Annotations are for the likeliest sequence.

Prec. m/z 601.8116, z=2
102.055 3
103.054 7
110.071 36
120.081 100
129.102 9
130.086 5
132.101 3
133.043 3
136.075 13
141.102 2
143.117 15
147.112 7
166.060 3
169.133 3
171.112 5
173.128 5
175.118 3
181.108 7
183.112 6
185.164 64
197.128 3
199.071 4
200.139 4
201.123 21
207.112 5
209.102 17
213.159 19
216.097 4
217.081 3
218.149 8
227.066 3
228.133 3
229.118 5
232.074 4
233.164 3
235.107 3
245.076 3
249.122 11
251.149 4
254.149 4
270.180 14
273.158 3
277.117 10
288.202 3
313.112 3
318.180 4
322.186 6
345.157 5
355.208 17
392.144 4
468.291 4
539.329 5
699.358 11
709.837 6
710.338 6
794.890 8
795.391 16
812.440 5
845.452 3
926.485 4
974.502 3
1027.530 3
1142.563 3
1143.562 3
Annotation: [(147.112, "y1"), (845.452, "y7"), (974.502, "y8"), (229.118, "b2"), (699.358, "b6"), (129.102, "y1-H2O"), (130.086, "y1-NH3"), (201.123, "a2"), (102.055, "Imm-E")]
Proposed peptide: DLEDLLEDIK
How sure: more likely than not

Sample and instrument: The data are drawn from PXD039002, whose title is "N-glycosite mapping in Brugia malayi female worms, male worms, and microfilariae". The biological source of the sample is Brugia malayi. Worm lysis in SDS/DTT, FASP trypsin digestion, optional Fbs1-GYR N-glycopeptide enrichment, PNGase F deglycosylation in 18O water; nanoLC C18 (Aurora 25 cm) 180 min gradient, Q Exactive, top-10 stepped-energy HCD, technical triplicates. Sample details: material: microfilariae; time: microfilariae; treatment: PNGase F deglycosylation in 18O water; extract: total tryptic peptides (no enrichment). Digestion enzyme: trypsin. Measured on Q Exactive (HCD).